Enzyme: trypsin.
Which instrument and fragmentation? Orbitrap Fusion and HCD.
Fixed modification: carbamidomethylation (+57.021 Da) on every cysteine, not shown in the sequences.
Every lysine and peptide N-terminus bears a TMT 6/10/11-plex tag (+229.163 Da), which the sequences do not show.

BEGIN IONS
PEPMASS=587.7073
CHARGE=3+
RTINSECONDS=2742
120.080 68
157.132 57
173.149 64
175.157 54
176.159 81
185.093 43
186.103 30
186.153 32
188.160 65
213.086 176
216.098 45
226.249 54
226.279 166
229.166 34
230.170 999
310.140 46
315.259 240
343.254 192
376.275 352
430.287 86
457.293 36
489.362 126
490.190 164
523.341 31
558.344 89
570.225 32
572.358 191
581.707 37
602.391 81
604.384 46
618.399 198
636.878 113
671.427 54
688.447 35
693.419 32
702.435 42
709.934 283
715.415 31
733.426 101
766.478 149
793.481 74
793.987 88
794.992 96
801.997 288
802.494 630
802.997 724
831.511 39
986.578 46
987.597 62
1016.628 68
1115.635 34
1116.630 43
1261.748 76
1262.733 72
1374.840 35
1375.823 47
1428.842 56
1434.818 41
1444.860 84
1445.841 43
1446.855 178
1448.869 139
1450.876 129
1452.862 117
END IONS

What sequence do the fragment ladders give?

Precursor m/z 587.7073 at 3+ works out to 1760.100 Da neutral mass.

Reading the y ions from the C-terminus, with water plus a proton (19.018) as the start:
y1 376.275: +357.257 = K(+229.16)
y2 489.362: +113.087 = L/I
y3 618.399: +129.037 = E
y4 733.426: +115.027 = D
From the last y ion up to MH+: 1027.68 = a gap, not read here

b series | from N-terminus | start H+ (1.007):
b1 343.254: +342.247 = L/I with the terminal +229.16
b2 430.287: +87.033 = S
b3 558.344: +128.057 = Q
b4 671.427: +113.083 = L/I

b 671.427 plus y 733.426 differs from the neutral mass plus two protons by 357.26 = K(+229.16)

The spectrum is assigned to ISQLKDELK, calculated mass 1760.102 Da. Caveat: nothing in these steps tells L from I.

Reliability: 99%
Explained peaks:
cleaved tag	230.17
y1	376.28
y8²⁺	709.93
a1	315.26
y3	618.40
b1	343.25
b6²⁺	572.36
y2	489.36
b7²⁺	636.88
y4	733.43
b3	558.34
b2	430.29
y6²⁺	602.39
b4	671.43
precursor-H2O³⁺	581.71
b8²⁺	693.42
y4-H2O	715.42